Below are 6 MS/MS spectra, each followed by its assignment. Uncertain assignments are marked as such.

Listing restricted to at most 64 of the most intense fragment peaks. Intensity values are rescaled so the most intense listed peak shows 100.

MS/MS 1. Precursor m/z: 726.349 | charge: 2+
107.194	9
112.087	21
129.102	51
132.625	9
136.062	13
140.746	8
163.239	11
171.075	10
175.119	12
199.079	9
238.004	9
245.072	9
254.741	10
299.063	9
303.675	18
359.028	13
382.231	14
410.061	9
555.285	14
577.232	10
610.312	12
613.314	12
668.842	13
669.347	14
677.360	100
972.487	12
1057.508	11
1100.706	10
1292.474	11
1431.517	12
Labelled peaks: nothing assigned
Candidate sequences: not identified

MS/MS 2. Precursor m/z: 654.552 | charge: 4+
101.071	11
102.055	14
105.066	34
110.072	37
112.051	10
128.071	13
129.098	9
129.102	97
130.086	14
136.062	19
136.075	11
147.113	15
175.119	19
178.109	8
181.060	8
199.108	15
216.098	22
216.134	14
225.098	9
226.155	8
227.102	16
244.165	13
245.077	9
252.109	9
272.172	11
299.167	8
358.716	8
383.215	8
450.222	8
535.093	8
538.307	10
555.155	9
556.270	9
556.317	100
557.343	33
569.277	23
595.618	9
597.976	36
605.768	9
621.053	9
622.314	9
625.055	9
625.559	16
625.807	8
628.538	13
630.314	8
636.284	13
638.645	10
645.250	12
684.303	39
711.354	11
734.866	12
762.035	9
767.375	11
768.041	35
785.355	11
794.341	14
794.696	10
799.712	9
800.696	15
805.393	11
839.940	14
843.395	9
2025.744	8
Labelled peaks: nothing assigned
Candidate sequences: no confident match

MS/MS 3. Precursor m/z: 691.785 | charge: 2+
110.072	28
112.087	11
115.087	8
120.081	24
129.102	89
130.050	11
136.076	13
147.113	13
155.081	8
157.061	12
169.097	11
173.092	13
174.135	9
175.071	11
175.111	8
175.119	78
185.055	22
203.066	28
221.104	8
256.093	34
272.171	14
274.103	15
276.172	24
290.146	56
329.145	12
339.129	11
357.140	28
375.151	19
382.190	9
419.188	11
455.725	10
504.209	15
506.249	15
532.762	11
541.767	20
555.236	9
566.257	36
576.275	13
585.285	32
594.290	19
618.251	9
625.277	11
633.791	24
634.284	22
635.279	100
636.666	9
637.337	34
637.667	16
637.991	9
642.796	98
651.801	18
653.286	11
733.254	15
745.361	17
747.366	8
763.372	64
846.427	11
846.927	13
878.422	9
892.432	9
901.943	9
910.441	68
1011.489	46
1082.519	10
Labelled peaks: nothing assigned
Candidate sequences: no reliable match

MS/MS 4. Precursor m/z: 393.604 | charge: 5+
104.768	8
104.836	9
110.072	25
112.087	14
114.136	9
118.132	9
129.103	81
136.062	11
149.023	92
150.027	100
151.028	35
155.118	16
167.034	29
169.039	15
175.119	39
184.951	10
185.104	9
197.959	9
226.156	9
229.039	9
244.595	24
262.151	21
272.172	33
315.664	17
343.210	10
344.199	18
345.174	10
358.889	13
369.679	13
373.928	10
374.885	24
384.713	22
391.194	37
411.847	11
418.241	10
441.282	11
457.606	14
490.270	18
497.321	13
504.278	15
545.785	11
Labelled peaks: nothing assigned
Candidate sequences: none found

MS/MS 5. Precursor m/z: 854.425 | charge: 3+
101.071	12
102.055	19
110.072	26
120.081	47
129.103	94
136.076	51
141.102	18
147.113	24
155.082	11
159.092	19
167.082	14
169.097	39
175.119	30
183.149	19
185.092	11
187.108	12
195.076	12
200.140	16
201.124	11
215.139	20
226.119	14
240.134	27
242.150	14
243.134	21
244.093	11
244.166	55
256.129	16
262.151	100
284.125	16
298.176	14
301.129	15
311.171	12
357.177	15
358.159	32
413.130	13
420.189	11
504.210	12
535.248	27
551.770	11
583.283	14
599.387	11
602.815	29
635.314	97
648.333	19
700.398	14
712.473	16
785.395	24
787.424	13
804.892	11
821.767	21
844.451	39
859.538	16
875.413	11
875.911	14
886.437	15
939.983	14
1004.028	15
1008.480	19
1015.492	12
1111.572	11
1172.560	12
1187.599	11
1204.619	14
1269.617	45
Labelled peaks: nothing assigned
Candidate sequences: none found

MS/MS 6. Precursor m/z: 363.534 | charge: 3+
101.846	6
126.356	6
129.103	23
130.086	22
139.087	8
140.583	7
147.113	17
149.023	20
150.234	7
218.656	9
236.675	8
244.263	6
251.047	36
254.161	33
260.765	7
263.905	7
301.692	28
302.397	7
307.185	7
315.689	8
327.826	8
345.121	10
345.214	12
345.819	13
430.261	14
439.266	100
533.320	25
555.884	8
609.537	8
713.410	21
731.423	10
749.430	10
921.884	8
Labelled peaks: nothing assigned
Candidate sequences: unassigned

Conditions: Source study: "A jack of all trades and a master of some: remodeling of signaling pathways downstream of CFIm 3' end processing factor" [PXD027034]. The sample was obtained from Homo sapiens. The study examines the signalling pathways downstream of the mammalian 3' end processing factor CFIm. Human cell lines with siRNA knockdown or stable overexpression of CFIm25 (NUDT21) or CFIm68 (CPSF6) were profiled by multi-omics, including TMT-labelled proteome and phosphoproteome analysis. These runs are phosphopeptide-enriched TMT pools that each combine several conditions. Tandem mass spectra were obtained on Q Exactive HF.